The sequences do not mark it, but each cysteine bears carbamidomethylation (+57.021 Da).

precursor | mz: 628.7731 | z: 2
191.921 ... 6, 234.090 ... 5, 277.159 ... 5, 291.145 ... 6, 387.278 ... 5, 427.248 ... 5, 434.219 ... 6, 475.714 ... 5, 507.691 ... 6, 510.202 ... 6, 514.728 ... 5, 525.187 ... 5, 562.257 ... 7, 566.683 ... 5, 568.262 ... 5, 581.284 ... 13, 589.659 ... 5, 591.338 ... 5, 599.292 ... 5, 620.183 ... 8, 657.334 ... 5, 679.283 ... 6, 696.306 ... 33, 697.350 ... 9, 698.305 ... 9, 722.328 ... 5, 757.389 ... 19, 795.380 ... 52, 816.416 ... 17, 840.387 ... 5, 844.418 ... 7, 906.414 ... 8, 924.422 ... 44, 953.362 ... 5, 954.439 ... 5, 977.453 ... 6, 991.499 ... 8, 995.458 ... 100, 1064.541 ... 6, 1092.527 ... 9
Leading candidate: TCAEVDFVCR (confidence 99%)
Modified residues: only the fixed ones
Molecular formula: C51H81N15O18S2
Calculated monoisotopic mass: 1255.5325 Da
Error: -0.7 ppm
Observed mass: 1255.532 Da
Order not shown by the fragments: T1-C2, V8-R10
Assignments: 995.458 is y(8); 795.380 is y(6); 924.422 is y(7); 696.306 is y(5); 581.284 is y(4); 906.414 is y(7)-H2O; 977.453 is y(8)-H2O; 434.219 is y(3); 679.283 is y(5)-NH3; 234.090 is a(2)

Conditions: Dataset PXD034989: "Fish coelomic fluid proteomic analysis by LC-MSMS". Proteolysis: trypsin. For these measurements the instrument was timsTOF Pro.